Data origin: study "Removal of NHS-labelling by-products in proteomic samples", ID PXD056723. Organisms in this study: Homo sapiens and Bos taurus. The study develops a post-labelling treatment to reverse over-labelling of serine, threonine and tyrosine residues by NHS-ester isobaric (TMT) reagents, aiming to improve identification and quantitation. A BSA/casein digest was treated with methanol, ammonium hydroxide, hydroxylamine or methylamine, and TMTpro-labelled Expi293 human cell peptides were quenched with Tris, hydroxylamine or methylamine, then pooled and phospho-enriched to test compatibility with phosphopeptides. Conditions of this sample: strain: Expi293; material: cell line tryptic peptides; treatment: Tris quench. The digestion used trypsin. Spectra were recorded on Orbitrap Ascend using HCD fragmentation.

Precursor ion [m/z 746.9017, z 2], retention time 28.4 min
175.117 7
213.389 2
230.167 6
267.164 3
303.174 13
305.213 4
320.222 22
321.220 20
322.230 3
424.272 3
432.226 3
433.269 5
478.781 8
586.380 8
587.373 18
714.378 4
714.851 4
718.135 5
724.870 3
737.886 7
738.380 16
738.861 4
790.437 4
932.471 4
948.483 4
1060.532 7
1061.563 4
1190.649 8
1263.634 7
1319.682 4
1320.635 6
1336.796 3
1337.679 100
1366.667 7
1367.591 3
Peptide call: (+304.21)-QQTQSALEQR
How sure: firm
Could also be: none
Elemental formula: C55[13C]7H106N18[15N]2O22; Monoisotopic mass: 1491.7966 Da; Explained intensity: 26%; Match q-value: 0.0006; Measured neutral mass: 1491.789 Da; Stretches of unproven order: T3-Q4, S5-A6
Peak annotations: 175.117: y1 | 303.174: y2 | 305.213: tag ion | 432.226: y3 | 433.269: b1 | 737.886: parent-H2O 2+ | 738.380: parent-NH3 2+ | 790.437: b4 | 932.471: y8 | 948.483: b6 | 1060.532: y9 | 1061.563: b7 | 1190.649: b8